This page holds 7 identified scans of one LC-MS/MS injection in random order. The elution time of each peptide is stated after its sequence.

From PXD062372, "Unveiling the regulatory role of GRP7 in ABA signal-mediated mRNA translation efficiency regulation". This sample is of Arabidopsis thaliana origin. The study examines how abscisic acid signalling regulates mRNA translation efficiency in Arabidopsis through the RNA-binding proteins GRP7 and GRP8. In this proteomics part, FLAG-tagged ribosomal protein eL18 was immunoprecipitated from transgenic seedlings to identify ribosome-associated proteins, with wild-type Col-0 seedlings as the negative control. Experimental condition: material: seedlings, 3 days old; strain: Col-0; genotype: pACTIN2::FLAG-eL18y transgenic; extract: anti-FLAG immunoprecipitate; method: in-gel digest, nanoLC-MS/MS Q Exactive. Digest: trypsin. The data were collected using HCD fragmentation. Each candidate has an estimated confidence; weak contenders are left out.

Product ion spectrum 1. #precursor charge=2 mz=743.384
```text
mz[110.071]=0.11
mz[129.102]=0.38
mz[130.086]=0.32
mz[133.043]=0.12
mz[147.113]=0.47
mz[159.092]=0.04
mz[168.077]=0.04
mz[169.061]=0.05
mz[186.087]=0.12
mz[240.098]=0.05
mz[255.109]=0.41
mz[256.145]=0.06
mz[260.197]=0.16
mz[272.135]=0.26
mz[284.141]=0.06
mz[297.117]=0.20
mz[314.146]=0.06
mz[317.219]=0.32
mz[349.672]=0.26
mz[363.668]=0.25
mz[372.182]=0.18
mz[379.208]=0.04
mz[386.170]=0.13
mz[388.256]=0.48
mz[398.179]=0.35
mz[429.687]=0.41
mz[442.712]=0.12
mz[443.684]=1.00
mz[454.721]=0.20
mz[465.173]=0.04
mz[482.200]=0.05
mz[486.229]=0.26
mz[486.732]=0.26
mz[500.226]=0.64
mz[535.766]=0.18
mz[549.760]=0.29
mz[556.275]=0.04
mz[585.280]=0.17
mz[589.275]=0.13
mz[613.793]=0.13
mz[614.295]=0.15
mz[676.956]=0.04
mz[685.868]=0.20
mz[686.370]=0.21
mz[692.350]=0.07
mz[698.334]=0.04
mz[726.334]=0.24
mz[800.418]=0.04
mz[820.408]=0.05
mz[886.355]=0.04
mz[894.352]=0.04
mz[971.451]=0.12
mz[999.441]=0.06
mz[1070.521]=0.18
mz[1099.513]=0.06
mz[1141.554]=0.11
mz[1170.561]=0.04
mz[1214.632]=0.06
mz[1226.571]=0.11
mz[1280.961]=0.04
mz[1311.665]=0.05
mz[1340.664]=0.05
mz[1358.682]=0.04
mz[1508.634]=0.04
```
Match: DRPYGHC[Carbamidomethyl]LVAGLK
Reliability: 99%
Runners-up: nothing close
Peak assignments:
mz,ion
147.113,y1
260.197,y2
317.219,y3
388.256,y4
1214.632,y11
685.868,y12²⁺
272.135,b2
589.275,b5
726.334,b6
363.668,b6²⁺
886.355,b7
443.684,b7²⁺
999.441,b8
500.226,b8²⁺
549.760,b9²⁺
585.280,b10²⁺
1226.571,b11
613.793,b11²⁺
129.102,y1-H2O
130.086,y1-NH3
255.109,b2-NH3
698.334,a6
971.451,a8
110.071,Imm-H
133.043,Imm-C(cam)
614.295,b11²⁺ isotope
686.370,y12²⁺ isotope
Looks chimeric with: QGQQGQPWEGQGQQGQQGFR [z=3] - b2 186.087, b3 314.146, y3 379.208, y6 692.350, y7 820.408
Eluted at 22.7 min

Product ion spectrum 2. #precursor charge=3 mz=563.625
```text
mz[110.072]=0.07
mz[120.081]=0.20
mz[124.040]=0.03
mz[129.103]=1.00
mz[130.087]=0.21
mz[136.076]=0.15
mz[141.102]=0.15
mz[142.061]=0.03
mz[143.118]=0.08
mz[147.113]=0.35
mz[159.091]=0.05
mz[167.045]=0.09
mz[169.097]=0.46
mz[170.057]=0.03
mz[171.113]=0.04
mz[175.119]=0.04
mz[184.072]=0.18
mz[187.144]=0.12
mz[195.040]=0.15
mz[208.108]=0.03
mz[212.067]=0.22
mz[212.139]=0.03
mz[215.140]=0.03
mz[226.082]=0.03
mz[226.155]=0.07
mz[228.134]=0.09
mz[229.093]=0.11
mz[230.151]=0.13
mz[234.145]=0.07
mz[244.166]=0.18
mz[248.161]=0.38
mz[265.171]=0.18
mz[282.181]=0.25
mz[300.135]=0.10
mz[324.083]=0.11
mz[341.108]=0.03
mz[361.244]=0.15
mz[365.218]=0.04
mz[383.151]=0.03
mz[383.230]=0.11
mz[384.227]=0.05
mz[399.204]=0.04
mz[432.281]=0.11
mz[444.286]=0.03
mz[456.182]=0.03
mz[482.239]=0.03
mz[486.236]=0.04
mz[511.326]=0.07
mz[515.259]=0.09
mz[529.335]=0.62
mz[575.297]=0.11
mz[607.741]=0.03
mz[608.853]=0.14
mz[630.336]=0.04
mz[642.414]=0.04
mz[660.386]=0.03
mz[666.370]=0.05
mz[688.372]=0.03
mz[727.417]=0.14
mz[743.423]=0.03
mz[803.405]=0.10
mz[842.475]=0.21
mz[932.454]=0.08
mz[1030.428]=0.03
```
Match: NNEDYRSPAIPALTK
Reliability: 99%
Runners-up: nothing close
Peak assignments:
mz,ion
147.113,y1
248.161,y2
361.244,y3
432.281,y4
529.335,y5
265.171,y5²⁺
642.414,y6
608.853,y11²⁺
666.370,y12²⁺
229.093,b2
129.103,y1-H2O
130.087,y1-NH3
230.151,y2-H2O
511.326,y5-H2O
212.067,b2-NH3
341.108,b3-NH3
1030.428,b9-NH3
282.181,int(PAI)
383.230,int(PALT)
136.076,Imm-Y
Eluted at 33.0 min

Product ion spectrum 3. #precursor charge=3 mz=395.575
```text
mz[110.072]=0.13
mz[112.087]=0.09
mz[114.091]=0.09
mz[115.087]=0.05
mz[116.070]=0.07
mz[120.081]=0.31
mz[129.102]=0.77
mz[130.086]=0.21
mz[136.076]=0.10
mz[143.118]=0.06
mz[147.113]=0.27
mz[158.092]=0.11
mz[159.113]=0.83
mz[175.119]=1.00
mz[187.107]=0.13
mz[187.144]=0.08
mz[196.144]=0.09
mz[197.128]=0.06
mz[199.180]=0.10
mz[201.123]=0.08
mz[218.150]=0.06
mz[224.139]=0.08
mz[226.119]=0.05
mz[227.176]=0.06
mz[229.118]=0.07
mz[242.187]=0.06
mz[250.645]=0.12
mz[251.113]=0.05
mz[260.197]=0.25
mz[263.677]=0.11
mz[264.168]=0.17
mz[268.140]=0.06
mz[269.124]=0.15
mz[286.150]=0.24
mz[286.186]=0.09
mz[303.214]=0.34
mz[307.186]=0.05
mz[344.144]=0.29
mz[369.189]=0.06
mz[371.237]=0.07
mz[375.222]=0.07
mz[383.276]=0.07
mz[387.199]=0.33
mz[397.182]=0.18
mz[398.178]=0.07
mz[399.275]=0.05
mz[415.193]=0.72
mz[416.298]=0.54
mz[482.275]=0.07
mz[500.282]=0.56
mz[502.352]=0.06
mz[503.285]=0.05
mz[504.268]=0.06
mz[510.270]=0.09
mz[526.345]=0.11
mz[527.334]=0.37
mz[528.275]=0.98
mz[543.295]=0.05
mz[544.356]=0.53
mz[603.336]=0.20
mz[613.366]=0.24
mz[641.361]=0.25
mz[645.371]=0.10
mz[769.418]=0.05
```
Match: ERELIQLKR
Reliability: 99%
Runners-up: nothing close
Peak assignments:
mz,ion
175.119,y1
303.214,y2
416.298,y3
544.356,y4
286.150,b2
415.193,b3
528.275,b4
641.361,b5
769.418,b6
158.092,y1-NH3
286.186,y2-NH3
399.275,y3-NH3
526.345,y4-H2O
527.334,y4-NH3
264.168,y4-NH3²⁺
268.140,b2-H2O
269.124,b2-NH3
397.182,b3-H2O
510.270,b4-H2O
387.199,a3
500.282,a4
613.366,a5
199.180,int(LI-CO)
227.176,int(LI)
242.187,int(LK)
112.087,Imm-R-NH3
Eluted at 17.4 min

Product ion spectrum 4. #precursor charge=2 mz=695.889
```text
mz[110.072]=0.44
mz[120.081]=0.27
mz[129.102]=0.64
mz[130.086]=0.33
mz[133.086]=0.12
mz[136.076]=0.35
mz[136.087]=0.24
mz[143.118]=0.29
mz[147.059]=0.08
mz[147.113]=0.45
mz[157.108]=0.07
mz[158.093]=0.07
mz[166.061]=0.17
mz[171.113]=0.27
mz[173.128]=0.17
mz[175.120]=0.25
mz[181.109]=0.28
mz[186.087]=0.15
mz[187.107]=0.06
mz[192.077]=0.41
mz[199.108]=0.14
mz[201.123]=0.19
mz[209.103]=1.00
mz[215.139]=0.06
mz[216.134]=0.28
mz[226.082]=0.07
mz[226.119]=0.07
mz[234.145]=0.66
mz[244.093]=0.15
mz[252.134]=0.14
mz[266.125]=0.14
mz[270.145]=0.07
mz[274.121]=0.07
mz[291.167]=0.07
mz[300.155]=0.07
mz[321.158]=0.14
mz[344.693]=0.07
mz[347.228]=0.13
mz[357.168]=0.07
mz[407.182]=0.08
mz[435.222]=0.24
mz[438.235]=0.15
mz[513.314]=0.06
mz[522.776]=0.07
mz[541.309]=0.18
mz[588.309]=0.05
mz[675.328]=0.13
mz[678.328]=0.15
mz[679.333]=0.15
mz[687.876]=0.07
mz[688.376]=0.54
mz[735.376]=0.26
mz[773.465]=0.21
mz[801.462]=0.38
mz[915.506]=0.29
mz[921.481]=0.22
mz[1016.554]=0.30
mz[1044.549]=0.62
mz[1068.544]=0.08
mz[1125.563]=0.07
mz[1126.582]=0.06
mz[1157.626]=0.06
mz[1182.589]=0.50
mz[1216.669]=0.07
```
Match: RPSSLFINELSK
Reliability: 99%
Runners-up: nothing close
Peak assignments:
mz,ion
147.113,y1
234.145,y2
347.228,y3
541.309,b5
688.376,b6
344.693,b6²⁺
801.462,b7
915.506,b8
1044.549,b9
522.776,b9²⁺
1157.626,b10
129.102,y1-H2O
130.086,y1-NH3
216.134,y2-H2O
513.314,a5
773.465,a7
1016.554,a9
435.222,int(SSLF)
120.081,Imm-F
Eluted at 38.3 min

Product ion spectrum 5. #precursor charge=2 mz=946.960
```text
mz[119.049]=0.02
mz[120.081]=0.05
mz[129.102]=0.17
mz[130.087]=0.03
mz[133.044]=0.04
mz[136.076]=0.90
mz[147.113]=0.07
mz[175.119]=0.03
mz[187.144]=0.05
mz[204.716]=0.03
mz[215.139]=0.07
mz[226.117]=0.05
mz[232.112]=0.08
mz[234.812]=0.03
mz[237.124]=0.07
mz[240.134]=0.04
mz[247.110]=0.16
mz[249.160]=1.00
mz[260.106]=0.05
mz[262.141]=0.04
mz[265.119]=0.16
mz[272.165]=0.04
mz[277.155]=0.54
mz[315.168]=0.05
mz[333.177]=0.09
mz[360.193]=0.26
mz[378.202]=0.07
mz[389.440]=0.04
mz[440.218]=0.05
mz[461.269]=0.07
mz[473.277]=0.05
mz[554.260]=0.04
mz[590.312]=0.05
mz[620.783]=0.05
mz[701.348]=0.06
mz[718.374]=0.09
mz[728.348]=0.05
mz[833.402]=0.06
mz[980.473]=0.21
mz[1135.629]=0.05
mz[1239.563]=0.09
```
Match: YLYTLC[Carbamidomethyl]VFDQEKADK
Reliability: 99%
Runners-up: nothing close
Peak assignments:
mz,ion
147.113,y1
262.141,y2
333.177,y3
461.269,y4
590.312,y5
718.374,y6
833.402,y7
980.473,y8
1239.563,y10
277.155,b2
440.218,b3
129.102,y1-H2O
130.087,y1-NH3
315.168,y3-H2O
701.348,y6-NH3
249.160,a2
187.144,int(TL-CO)
215.139,int(TL)
232.112,int(C[Carbamidomethyl]V-CO)
237.124,int(YT-CO)
247.110,int(YT-H2O)
260.106,int(C[Carbamidomethyl]V)
265.119,int(YT)
360.193,int(LYT-H2O)
378.202,int(LYT)
120.081,Imm-F
133.044,Imm-C(cam)
136.076,Imm-Y
Eluted at 50.1 min

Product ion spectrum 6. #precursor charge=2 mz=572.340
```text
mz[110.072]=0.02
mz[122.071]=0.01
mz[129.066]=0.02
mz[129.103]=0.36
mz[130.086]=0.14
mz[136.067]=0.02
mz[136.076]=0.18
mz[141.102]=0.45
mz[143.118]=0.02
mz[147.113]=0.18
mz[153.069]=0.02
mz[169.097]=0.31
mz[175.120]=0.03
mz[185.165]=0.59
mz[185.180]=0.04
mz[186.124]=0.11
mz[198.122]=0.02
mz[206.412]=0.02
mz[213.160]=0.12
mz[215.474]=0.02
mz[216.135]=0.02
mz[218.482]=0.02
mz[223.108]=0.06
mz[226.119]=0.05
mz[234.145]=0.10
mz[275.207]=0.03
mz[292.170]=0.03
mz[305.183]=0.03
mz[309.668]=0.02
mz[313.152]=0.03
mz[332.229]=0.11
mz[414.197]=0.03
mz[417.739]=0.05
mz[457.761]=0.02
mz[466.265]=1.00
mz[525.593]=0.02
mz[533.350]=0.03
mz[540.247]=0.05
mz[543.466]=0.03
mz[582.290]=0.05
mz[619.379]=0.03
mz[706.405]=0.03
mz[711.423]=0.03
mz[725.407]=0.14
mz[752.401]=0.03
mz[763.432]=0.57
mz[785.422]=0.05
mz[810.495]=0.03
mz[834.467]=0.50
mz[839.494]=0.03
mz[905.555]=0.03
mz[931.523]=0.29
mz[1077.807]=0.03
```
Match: VIPAGSSSIGKK
Reliability: 99%
Runners-up: nothing close
Peak assignments:
mz,ion
147.113,y1
275.207,y2
332.229,y3
619.379,y6
706.405,y7
763.432,y8
834.467,y9
417.739,y9²⁺
931.523,y10
466.265,y10²⁺
213.160,b2
129.103,y1-H2O
130.086,y1-NH3
185.165,a2
129.066,int(AG)
141.102,int(PA-CO)
169.097,int(PA)
186.124,int(GK)
226.119,int(PAG)
313.152,int(PAGS)
Eluted at 11.9 min

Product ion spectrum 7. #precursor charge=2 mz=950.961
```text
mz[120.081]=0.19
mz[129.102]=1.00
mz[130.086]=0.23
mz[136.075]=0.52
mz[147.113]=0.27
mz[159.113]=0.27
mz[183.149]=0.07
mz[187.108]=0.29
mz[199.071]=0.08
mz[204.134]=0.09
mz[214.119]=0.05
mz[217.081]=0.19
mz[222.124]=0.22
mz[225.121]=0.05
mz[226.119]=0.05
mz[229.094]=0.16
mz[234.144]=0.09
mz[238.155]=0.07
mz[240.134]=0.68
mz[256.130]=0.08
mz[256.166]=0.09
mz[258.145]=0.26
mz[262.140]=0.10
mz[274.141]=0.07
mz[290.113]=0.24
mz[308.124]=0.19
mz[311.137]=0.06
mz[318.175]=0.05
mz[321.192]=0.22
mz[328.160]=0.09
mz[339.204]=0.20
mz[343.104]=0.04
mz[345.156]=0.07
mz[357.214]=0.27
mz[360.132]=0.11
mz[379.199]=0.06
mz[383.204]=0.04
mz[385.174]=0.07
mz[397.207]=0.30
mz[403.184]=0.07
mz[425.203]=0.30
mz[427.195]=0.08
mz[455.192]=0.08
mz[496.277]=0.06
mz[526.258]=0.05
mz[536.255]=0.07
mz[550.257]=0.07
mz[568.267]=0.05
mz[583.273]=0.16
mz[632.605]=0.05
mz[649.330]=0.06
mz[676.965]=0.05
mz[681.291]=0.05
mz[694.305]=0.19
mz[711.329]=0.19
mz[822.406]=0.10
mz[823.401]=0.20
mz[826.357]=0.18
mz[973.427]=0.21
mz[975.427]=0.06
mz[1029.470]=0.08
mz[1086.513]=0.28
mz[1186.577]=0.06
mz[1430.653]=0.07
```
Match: EKVNNMVLFDQGTYDK
Reliability: 99%
Runners-up: nothing close
Peak assignments:
mz,ion
147.113,y1
262.140,y2
425.203,y3
583.273,y5
711.329,y6
826.357,y7
973.427,y8
1086.513,y9
1430.653,y12
258.145,b2
357.214,b3
129.102,y1-H2O
130.086,y1-NH3
694.305,y6-NH3
240.134,b2-H2O
339.204,b3-H2O
214.119,int(VN)
229.094,int(NN)
328.160,int(VNN)
345.156,int(NMV)
360.132,int(NNM)
120.081,Imm-F
136.075,Imm-Y
Eluted at 38.4 min